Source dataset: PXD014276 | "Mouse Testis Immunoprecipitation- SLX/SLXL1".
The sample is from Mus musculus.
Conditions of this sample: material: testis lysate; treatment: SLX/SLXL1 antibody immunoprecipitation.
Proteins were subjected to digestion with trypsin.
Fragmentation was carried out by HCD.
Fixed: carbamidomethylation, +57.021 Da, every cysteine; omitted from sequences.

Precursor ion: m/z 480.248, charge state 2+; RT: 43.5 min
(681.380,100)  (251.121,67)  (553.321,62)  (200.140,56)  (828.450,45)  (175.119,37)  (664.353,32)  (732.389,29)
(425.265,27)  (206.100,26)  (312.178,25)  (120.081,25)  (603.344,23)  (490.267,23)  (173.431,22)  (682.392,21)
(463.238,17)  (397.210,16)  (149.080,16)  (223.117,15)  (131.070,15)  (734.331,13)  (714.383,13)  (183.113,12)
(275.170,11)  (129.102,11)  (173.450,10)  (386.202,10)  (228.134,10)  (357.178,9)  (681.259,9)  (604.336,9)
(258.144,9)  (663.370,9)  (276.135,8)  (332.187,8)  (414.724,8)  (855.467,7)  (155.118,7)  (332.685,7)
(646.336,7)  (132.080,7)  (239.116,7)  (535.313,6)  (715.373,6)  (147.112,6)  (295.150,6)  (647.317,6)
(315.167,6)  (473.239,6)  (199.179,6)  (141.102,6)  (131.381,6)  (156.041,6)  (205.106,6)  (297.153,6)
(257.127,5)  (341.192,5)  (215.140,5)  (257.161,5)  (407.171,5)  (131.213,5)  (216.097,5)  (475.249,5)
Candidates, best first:
#1 MFQQIHR (confidence 99%)
PTMs: none | Chemical formula: C42H66N14O10S | Backbone bonds with an ion: 6 of 6 | Stretches of unproven order: none
Interpreted peaks: y1+ 175.119, y2+ 312.178, y3+ 425.265, y4+ 553.321, y5+ 681.380, y5++ 341.192, y6+ 828.450, y6++ 414.724, b3+ 407.171, y2-NH3+ 295.150, y4-H2O+ 535.313, y5-NH3+ 664.353, y5-NH3++ 332.685, a2+ 251.121, internal-QQ 257.127, internal-FQ 276.135, immonium F 120.081